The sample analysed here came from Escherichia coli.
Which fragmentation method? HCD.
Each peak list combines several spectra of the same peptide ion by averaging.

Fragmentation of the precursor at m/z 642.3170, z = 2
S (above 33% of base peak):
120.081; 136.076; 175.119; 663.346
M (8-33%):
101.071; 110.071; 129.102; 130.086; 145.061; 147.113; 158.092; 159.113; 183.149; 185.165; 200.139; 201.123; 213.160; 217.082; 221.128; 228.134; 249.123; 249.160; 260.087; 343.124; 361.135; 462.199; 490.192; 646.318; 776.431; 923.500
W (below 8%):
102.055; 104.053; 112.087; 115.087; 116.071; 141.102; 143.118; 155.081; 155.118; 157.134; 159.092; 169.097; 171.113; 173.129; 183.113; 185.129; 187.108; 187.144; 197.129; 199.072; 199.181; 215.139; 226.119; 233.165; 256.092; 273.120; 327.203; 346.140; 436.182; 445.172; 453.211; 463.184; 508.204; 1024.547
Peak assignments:
mz,ion
112.087,imm. R-NH3
120.081,imm. F
136.076,imm. Y
145.061,b2+
158.092,y1-NH3+
175.119,y1+
199.072,internal DT-H2O
217.082,internal DT
221.128,internal TF-CO
249.123,internal TF
260.087,b3+
273.120,y2-NH3+
343.124,b4-H2O+
361.135,b4+
436.182,y3-NH3+
453.211,y3+
490.192,b5-H2O+
508.204,b5+
646.318,y5-NH3+
663.346,y5+
776.431,y6+
923.500,y7+
1024.547,y8+
Leading candidate: SGDTFIPLYDR
Probability correct: 0.99
Other possibilities: none
Monoisotopic mass: 1282.6194 Da; Bonds covered: 7 of 10; Taxon: Escherichia coli; Stretches of unproven order: S1-G2, P7-L8, Y9-D10